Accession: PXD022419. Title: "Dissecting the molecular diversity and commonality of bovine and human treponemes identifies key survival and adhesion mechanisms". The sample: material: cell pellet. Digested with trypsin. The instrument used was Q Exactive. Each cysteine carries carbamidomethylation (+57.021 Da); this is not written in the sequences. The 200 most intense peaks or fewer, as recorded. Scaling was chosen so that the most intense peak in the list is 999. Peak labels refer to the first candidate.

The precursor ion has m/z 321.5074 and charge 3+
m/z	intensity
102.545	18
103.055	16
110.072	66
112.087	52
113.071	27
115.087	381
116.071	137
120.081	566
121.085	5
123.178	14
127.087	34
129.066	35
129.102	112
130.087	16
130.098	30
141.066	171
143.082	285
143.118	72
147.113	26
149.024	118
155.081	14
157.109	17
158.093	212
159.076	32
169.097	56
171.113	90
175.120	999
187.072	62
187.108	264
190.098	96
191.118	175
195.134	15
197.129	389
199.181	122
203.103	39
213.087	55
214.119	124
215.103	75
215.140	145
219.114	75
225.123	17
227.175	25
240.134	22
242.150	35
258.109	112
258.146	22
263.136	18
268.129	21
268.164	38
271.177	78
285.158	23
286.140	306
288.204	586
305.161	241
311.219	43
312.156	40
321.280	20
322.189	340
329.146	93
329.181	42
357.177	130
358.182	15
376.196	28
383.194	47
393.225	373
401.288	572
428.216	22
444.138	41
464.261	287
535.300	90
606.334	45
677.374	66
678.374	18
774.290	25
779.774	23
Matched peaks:
* 175.120 = y1
* 120.081 = imm. F
* 115.087 = int. AA-CO
* 393.225 = y3
* 286.140 = b3
* 464.261 = y4
* 143.082 = int. AA
* 187.108 = int. DV-CO
* 305.161 = y2-NH3
* 158.093 = y1-NH3
* 191.118 = int. AF-CO
* 357.177 = b4
* 214.119 = int. AAA
* 535.300 = y5
* 171.113 = int. VA
* 215.103 = int. DV
* 219.114 = int. AF
* 143.118 = int. VA-CO
* 677.374 = y7
* 187.072 = b2
* 112.087 = imm. R-NH3
* 606.334 = y6
* 329.181 = a4
* 242.150 = int. VAA
* 159.076 = a2
* 376.196 = y3-NH3
* 285.158 = int. AAAA
* 428.216 = b5
* 258.146 = a3
* 268.129 = b3-H2O
* 678.374 = y7 isotope
* 157.109 = y1-H2O
* 358.182 = b4 isotope
* 121.085 = imm. F isotope
Best candidate: ADVAAAAAFR [high, 99%]
Modified residues: none
Chemical formula: C42H67N13O13
Calculated mass: 961.4981 Da
Precursor mass error: +2.3 ppm
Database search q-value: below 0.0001
Protein: 2',3'-cyclic-nucleotide 2'-phosphodiesterase/3'-nucleotidase (HMPREF9195_00555, A0AA87TFS9)
Location: 416-425
Observed mass: 961.500 Da
Order not shown by the fragments: A1-D2, A8-F9